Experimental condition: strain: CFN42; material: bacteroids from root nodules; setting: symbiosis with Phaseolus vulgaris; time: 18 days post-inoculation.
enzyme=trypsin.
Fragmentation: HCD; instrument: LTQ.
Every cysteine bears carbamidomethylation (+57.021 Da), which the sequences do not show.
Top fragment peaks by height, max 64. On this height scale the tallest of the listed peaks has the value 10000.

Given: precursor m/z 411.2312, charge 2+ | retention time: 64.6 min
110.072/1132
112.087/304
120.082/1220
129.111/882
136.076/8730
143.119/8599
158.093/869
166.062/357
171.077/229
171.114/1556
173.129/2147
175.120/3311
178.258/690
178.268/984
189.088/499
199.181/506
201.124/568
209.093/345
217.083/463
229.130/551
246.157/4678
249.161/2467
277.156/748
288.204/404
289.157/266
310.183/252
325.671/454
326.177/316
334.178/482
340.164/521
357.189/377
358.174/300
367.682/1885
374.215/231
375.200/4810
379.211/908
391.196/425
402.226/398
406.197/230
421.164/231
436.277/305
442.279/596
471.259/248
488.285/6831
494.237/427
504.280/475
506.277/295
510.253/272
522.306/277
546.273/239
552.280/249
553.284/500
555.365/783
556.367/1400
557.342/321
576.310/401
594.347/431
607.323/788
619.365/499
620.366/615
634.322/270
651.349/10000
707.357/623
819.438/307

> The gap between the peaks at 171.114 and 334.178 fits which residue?
Spacing 163.064 -> tyrosine (Y), residue mass 163.063.

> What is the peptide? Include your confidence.
GLYLEAR - 99%

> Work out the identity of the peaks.
112.087 immonium R-NH3, 136.076 immonium Y, 143.119 a2, 158.093 y1-NH3, 171.114 b2, 175.120 y1, 229.130 y2-NH3, 246.157 y2, 249.161 LY-CO internal, 277.156 LY internal, 326.177 y5²⁺, 334.178 b3, 357.189 y3-H2O, 358.174 y3-NH3, 375.200 y3, 402.226 precursor-H2O²⁺, 406.197 YLE internal, 471.259 y4-NH3, 488.285 y4, 576.310 b5, 634.322 y5-NH3, 651.349 y5

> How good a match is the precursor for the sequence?
The theoretical m/z is 411.2294, which gives an error of +4.3 ppm.

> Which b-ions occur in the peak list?
b2, b3 and b5.

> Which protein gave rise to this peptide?
Hypothetical conserved protein (RHE_CH03907, Q2K3D3), residues 159 to 165.